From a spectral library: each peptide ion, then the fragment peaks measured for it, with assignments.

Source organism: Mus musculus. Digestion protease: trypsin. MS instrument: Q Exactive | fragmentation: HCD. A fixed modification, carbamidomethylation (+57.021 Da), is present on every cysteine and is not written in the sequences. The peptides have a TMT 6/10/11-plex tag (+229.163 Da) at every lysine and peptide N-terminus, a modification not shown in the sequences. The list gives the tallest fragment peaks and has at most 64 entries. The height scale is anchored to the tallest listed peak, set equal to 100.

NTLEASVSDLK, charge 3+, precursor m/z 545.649
mz[101.071]=5
mz[102.055]=27 E immonium
mz[110.071]=29
mz[116.071]=6
mz[120.081]=32
mz[136.076]=8
mz[141.066]=6
mz[141.102]=7
mz[155.081]=9
mz[157.060]=6
mz[159.113]=16 internal SV-CO
mz[173.149]=5
mz[175.071]=4 internal SD-CO
mz[175.119]=9
mz[176.160]=5
mz[183.076]=9
mz[183.149]=6
mz[187.107]=8 internal SV
mz[188.159]=4
mz[199.107]=13
mz[201.123]=4
mz[203.066]=5 internal SD
mz[227.102]=23
mz[230.170]=74 tag ion
mz[248.180]=27
mz[252.098]=8
mz[265.678]=7
mz[270.108]=5
mz[279.676]=7
mz[284.124]=6
mz[344.213]=9 b1
mz[345.197]=9
mz[349.243]=6
mz[376.275]=100 y1
mz[377.238]=18
mz[390.200]=6
mz[417.266]=6 a2
mz[445.260]=38 b2
mz[448.312]=5
mz[476.237]=8
mz[476.306]=17
mz[487.307]=6
mz[489.359]=56 y2
mz[503.284]=4
mz[505.318]=34
mz[530.350]=7 a3
mz[547.343]=18
mz[558.344]=40 b3
mz[604.386]=22 y3
mz[618.401]=18
mz[659.389]=5 a4
mz[673.408]=4 y4-H2O
mz[676.384]=11
mz[687.386]=58 b4
mz[691.417]=50 y4
mz[729.432]=7
mz[733.407]=11
mz[747.442]=6
mz[758.423]=28 b5
mz[772.417]=5
mz[790.427]=25
mz[817.461]=7 a6
mz[827.444]=43 b6-H2O
mz[845.454]=23 b6
ID confidence: almost certain

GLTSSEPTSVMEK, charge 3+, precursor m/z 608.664
mz[102.055]=19 E immonium
mz[104.053]=11 M immonium
mz[110.071]=15
mz[116.071]=3
mz[120.081]=7
mz[136.075]=8
mz[141.102]=4
mz[153.102]=3
mz[155.117]=3
mz[159.112]=10 internal SV-CO
mz[171.076]=6
mz[171.112]=20 internal PT-CO
mz[173.149]=3
mz[175.119]=6
mz[181.097]=19 internal PT-H2O
mz[187.107]=4 internal SV
mz[188.159]=3
mz[199.071]=8 internal SE-H2O
mz[199.107]=13 internal PT
mz[203.121]=4
mz[209.092]=4
mz[217.081]=3 internal SE
mz[224.102]=5
mz[230.170]=45 tag ion
mz[233.095]=3
mz[240.134]=3
mz[248.180]=8
mz[250.118]=37
mz[268.128]=21 internal PTS-H2O
mz[286.139]=4 internal PTS
mz[287.191]=7 b1
mz[320.186]=4
mz[367.197]=3
mz[372.280]=5 a2
mz[376.275]=59 y1
mz[384.707]=4
mz[400.275]=16 b2
mz[473.327]=3 a3
mz[487.307]=8 y2-H2O
mz[501.322]=15 b3
mz[505.317]=65 y2
mz[560.360]=4 a4
mz[570.343]=8 b4-H2O
mz[588.354]=21 b4
mz[636.357]=82 y3
mz[647.391]=10 a5
mz[657.375]=20 b5-H2O
mz[675.386]=30 b5
mz[690.392]=4
mz[735.425]=16 y4
mz[758.422]=5
mz[758.495]=3
mz[776.433]=31 a6
mz[786.417]=14 b6-H2O
mz[803.426]=3
mz[804.428]=100 b6
mz[822.457]=16 y5
mz[923.504]=6 y6
mz[933.489]=5
mz[1002.534]=3 b8
mz[1059.558]=3
mz[1061.568]=4 a9
mz[1071.550]=12 b9-H2O
mz[1089.559]=3 b9
ID confidence: almost certain

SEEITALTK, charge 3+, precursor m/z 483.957
mz[102.055]=7 E immonium
mz[110.071]=16
mz[120.081]=7
mz[133.043]=4
mz[133.061]=3
mz[145.097]=8 internal TA-CO
mz[152.106]=2
mz[155.081]=2 internal TA-H2O
mz[157.133]=9
mz[162.022]=4
mz[173.092]=6 internal TA
mz[173.149]=3
mz[175.119]=3
mz[175.156]=3
mz[179.048]=8
mz[187.144]=4 internal IT-CO
mz[188.159]=3
mz[197.128]=6 internal IT-H2O
mz[215.139]=5 internal IT
mz[230.170]=44 tag ion
mz[248.180]=10
mz[286.702]=3 y3-H2O²⁺
mz[289.207]=2 a1
mz[294.075]=3
mz[301.206]=2
mz[301.243]=4
mz[317.202]=7 b1
mz[329.238]=5
mz[372.209]=2
mz[376.275]=54 y1
mz[386.207]=8
mz[395.213]=5
mz[407.729]=3
mz[415.250]=6
mz[418.249]=6 a2
mz[433.297]=3
mz[446.244]=27 b2
mz[459.306]=2
mz[472.296]=3
mz[477.323]=83 y2
mz[487.306]=8
mz[534.323]=6
mz[547.291]=21 a3
mz[557.274]=2 b3-H2O
mz[562.318]=7
mz[572.399]=5 y3-H2O
mz[575.286]=100 b3
mz[590.406]=23 y3
mz[643.433]=4 y4-H2O
mz[659.915]=2
mz[660.377]=8 a4
mz[661.442]=12 y4
mz[661.581]=2
mz[688.370]=27 b4
mz[745.386]=5
mz[761.422]=3 a5
mz[762.490]=3 y5
mz[771.407]=27 b5-H2O
mz[789.418]=17 b5
mz[832.460]=2 a6
mz[842.444]=5 b6-H2O
mz[860.455]=9 b6
mz[1030.798]=2
mz[1033.194]=2
ID confidence: almost certain

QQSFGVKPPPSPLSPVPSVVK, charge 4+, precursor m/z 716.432
mz[110.071]=4
mz[120.081]=9 F immonium
mz[136.075]=5
mz[157.097]=17 internal GV
mz[167.081]=18 internal PS-H2O
mz[169.133]=25 internal PV-CO
mz[183.149]=7 internal PL-CO
mz[185.092]=35 internal PS
mz[195.112]=4 internal PP
mz[197.128]=8 internal PV
mz[211.144]=4 internal PL
mz[212.102]=5
mz[213.087]=7
mz[230.170]=57 tag ion
mz[248.180]=12
mz[266.149]=13 internal SPV-H2O
mz[280.165]=9 internal SPL-H2O
mz[282.144]=6 internal PPS
mz[284.160]=16 internal SPV
mz[298.175]=8 internal SPL
mz[343.254]=6
mz[358.228]=9 b1
mz[360.280]=6
mz[361.186]=9
mz[376.275]=53 y1
mz[379.197]=14 internal PPPS
mz[379.751]=32 y5²⁺
mz[475.343]=52 y2
mz[486.285]=5 b2
mz[492.281]=10 internal PPSPL
mz[505.316]=6
mz[561.302]=4
mz[573.318]=4 b3
mz[574.411]=23 y3
mz[589.333]=4 internal PPPSPL
mz[598.357]=4
mz[603.373]=13
mz[616.869]=5
mz[617.370]=100 b7²⁺
mz[627.368]=11
mz[658.354]=8
mz[661.444]=27 y4
mz[662.878]=5
mz[665.896]=16 b8²⁺
mz[676.365]=6
mz[684.392]=9
mz[700.425]=5
mz[720.390]=9 b4
mz[758.496]=74 y5
mz[777.407]=8 b5
mz[792.467]=8
mz[797.460]=13 b11-H2O²⁺
mz[800.407]=12
mz[806.465]=31 b11²⁺
mz[838.448]=5
mz[839.446]=15
mz[848.479]=4 a6
mz[876.473]=10 b6
mz[893.502]=4
mz[897.536]=4
mz[911.534]=8 b13²⁺
mz[946.044]=11 b14-H2O²⁺
mz[955.050]=8 b14²⁺
mz[1233.734]=23 b7
ID confidence: almost certain